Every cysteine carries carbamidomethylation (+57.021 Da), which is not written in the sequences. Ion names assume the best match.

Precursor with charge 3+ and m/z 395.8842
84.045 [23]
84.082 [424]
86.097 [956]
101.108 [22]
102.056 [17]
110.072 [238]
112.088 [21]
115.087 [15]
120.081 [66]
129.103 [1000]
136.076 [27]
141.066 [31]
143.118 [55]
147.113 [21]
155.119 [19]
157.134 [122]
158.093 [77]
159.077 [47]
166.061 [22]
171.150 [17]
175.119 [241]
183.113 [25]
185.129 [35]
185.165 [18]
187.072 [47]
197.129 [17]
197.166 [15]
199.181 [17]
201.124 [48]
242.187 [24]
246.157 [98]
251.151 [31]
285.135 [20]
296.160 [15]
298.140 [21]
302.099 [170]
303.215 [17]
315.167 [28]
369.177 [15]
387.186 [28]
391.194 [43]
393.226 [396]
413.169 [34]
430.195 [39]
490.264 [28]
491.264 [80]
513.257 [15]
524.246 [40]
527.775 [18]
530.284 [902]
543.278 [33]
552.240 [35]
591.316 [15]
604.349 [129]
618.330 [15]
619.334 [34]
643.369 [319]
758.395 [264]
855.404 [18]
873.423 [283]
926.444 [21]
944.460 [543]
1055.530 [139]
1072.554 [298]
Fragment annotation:
m/z 175.119: y1
m/z 246.157: y2
m/z 393.226: y3
m/z 530.284: y4
m/z 643.369: y5
m/z 758.395: y6
m/z 873.423: y7
m/z 944.460: y8
m/z 1072.554: y9
m/z 242.187: b2
m/z 543.278: b5
m/z 158.093: y1-NH3
m/z 513.257: y4-NH3
m/z 855.404: y7-H2O
m/z 926.444: y8-H2O
m/z 1055.530: y9-NH3
m/z 527.775: y9-H2O²⁺
m/z 159.077: AD-CO internal
m/z 187.072: AD internal
m/z 251.151: IH internal
m/z 285.135: HF internal
m/z 302.099: ADD internal
m/z 315.167: KAD internal
m/z 430.195: KADD internal
m/z 84.082: imm K-NH3
m/z 86.097: imm L/I
m/z 101.108: imm K
m/z 110.072: imm H
m/z 112.088: imm R-NH3
m/z 120.081: imm F
Peptide: IKADDIHFAR - very strong, 99%
Chemical formula: C53H84N16O15
Monoisotopic mass: 1184.6302 Da
Error: +0.5 ppm
Matched intensity: 73%
Backbone bonds with an ion: 9 of 9
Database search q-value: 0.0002
Observed mass: 1184.631 Da

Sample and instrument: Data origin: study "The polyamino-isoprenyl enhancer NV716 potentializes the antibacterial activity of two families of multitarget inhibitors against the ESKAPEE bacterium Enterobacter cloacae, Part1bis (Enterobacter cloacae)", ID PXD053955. Taxon: Enterobacter cloacae. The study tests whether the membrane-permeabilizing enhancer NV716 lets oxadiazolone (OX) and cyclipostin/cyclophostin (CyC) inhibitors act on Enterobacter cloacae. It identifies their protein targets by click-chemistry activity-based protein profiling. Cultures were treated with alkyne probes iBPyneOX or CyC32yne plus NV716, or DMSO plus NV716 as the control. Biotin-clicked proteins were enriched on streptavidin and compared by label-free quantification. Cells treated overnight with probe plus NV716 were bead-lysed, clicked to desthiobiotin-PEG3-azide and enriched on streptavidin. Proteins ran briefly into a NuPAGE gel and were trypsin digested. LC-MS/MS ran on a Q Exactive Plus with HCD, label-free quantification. Conditions of this sample: strain: ATCC 23355; material: cell lysate; extract: streptavidin enrichment of click-labelled proteins. Proteolysis was carried out with trypsin. Spectra were acquired on Q Exactive Plus. Fragments with a clear isotope pattern were recalculated as singly charged ions.